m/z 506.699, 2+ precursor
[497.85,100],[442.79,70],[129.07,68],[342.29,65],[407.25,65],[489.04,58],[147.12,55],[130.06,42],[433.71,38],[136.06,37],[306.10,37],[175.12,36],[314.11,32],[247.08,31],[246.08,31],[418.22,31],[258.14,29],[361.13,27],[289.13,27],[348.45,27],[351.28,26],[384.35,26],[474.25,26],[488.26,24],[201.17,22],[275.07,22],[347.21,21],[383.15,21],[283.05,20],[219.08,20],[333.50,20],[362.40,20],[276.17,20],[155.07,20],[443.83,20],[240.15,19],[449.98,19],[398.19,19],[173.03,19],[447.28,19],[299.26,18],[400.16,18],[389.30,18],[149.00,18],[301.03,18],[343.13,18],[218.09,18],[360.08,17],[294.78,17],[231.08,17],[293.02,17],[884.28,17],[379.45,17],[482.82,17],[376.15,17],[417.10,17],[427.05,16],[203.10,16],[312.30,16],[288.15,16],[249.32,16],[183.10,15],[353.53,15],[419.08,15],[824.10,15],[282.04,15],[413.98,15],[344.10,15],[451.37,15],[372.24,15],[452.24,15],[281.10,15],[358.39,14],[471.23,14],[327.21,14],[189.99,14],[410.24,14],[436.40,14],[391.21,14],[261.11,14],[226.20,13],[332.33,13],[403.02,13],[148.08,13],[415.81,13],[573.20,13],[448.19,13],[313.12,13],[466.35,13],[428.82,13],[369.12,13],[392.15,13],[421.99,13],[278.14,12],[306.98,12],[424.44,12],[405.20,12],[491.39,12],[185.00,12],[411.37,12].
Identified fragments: 175.12 (y1), 226.20 (b2), 314.11 (y5++), 342.29 (y2), 369.12 (b4-NH3), 400.16 (y4-H3PO4), 442.79 (y8++), 497.85 (p-H2O++), 884.28 (y8)
ID: QPCGEGVS(+79.97)R [medium, 75%]
Neutral mass: 1011.383 Da

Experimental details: The sample was prepared from Mus musculus. Experimental condition: material: spinal cord lysate; extract: SDS-PAGE gel slice, in-gel trypsin digest. Run on Orbitrap Fusion Lumos. Fragments were measured at unit resolution, so match them within 0.5 m/z.